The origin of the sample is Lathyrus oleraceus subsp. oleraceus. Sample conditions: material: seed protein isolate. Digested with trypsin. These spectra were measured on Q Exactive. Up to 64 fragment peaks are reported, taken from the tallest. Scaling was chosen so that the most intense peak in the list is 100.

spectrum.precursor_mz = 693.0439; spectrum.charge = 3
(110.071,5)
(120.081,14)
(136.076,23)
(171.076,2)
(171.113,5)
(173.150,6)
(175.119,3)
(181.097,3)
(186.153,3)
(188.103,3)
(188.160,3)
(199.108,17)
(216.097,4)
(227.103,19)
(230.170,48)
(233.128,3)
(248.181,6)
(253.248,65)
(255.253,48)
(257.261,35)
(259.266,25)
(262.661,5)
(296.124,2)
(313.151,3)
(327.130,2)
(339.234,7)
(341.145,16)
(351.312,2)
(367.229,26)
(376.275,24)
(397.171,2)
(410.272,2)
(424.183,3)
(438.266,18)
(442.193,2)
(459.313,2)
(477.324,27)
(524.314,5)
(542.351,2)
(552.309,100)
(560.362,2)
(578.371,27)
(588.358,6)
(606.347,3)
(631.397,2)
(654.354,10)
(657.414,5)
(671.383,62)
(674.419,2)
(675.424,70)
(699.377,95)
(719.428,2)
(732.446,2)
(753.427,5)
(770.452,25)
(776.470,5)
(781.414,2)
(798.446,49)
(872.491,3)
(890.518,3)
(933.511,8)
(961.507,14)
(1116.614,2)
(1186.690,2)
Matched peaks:
H immonium: 110.071
F immonium: 120.081
Y immonium: 136.076
internal TP-CO: 171.113
internal TP-H2O: 181.097
internal NT-CO: 188.103
internal TP: 199.108
internal NT: 216.097
internal PE: 227.103
intact tag: 230.170
internal NTP: 313.151
a1: 339.234
internal PEN: 341.145
b1: 367.229
y1: 376.275
a2: 410.272
b2: 438.266
internal PENT: 442.193
y2-H2O: 459.313
y2: 477.324
a3: 524.314
b3: 552.309
y3-H2O: 560.362
y3: 578.371
y4-H2O: 657.414
a4: 671.383
y4: 675.424
b4: 699.377
a5: 770.452
y5: 776.470
b5-NH3: 781.414
b5: 798.446
y6: 890.518
a6: 933.511
b6: 961.507
y8: 1116.614
Assignment: [TMT6plex]-HANFVYPENTPTTK[TMT6plex]
Probability: 0.99
Modified residues: a TMT 6/10/11-plex tag on the N-terminus and a TMT 6/10/11-plex tag on K14
Calculated mass: 2076.1046 Da
Bonds covered: 12 of 13
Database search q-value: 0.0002
Taxon: Pisum sativum
Measured neutral mass: 2076.110 Da